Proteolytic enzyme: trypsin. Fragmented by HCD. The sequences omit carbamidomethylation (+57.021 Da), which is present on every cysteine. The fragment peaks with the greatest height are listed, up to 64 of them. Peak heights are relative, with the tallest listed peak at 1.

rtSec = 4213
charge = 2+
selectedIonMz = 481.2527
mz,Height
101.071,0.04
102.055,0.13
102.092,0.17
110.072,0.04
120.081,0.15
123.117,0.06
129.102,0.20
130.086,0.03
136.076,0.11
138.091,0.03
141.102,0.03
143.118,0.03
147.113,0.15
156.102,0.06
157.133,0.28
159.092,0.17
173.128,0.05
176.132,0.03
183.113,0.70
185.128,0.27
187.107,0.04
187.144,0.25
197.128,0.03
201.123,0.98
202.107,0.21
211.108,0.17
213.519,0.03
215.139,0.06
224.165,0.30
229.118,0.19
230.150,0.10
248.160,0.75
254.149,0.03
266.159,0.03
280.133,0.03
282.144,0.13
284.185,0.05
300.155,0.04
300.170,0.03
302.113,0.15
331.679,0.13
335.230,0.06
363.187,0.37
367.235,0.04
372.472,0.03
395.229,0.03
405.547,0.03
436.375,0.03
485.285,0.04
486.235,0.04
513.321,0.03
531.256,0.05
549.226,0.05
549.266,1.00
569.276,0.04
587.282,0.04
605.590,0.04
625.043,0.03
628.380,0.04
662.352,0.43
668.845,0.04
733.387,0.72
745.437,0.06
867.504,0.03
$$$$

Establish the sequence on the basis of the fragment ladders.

In neutral form, the 2+ precursor at m/z 481.2527 has a mass of 960.491 Da.

From a start of water plus a proton (19.018), the y ions read from the C-terminal end:
y1 147.113: +128.095 = K
y2 248.160: +101.047 = T
y3 363.187: +115.027 = D
y4 549.266: +186.079 = W
y5 662.352: +113.086 = L/I
y6 733.387: +71.035 = A
Delta mass, final y ion to intact peptide (MH+): 228.11 = a gap (could be D + L/I, or E + V, or M + P, in either order)

The b ions, taken from the N-terminus, build up from a proton (1.007):
b2 229.118: +228.111 = a gap (could be D + L/I, or E + V, or M + P, in either order)
b3 300.155: +71.037 = A

Partial sequence: <gap 228.111>ALWDTK. Mass does not tell L from I, so L stands for either.

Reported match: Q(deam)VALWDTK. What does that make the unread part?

Q(deam)V accounts for the 228.111 gap (calc. 228.111).
Its calculated mass is 960.492 Da, and the precursor gives 960.491.

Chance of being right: 0.99
Assigned peaks:
- y(4), 549.266
- a(2), 201.123
- y(2), 248.160
- y(6), 733.387
- y(5), 662.352
- y(3), 363.187
- int AL-CO, 157.133
- int AL, 185.128
- y(1)-H2O, 129.102
- b(2), 229.118
- b(2)-H2O, 211.108
- immonium W, 159.092
- y(1), 147.113
- int WD, 302.113
- a(1), 102.055
- b(3)-H2O, 282.144
- y(5)++, 331.679
- y(2)-H2O, 230.150
- y(4)-H2O, 531.256
- b(3), 300.155
- int ALWD, 486.235
- int LW, 300.170
- b(4)-H2O, 395.229
- y(1)-NH3, 130.086